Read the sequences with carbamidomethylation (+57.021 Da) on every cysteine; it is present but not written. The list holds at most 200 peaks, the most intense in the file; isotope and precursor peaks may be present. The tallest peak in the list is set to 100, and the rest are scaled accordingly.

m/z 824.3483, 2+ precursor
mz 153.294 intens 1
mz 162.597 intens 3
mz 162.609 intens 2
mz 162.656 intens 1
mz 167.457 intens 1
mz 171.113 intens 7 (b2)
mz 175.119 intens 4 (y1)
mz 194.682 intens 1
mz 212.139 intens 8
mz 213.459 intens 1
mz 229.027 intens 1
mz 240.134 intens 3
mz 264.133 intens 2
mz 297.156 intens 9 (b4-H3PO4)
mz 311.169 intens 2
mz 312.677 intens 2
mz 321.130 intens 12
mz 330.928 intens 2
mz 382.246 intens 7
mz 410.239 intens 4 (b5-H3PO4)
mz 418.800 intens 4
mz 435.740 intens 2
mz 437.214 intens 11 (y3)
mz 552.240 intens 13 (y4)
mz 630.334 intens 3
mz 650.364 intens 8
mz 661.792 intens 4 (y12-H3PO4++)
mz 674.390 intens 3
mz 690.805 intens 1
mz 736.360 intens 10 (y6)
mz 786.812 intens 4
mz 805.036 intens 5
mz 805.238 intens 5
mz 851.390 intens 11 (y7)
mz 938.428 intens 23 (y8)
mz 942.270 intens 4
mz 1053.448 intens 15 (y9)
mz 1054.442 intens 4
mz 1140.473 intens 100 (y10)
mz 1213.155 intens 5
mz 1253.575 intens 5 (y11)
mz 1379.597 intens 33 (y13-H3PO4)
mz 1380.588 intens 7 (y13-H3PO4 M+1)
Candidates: {"AVGS[Phospho]ISDSDALDFDR": "almost certain, 99%"}
Calculated monoisotopic mass: 1646.6825 Da
Intensity explained: 73%
Cleavages seen: 10 of 14
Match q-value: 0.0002
Neutral mass: 1646.682 Da
Residues whose order the peaks leave open: A1-V2, G3-S4, A10-L11, F13-D14

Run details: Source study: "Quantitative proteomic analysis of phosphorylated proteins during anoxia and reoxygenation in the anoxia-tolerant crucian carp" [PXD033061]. Sample species: Carassius carassius. Recorded for this sample: material: brain; extract: phosphopeptides (TiO2 enrichment). The peptides result from digestion with trypsin. Spectra from Q Exactive.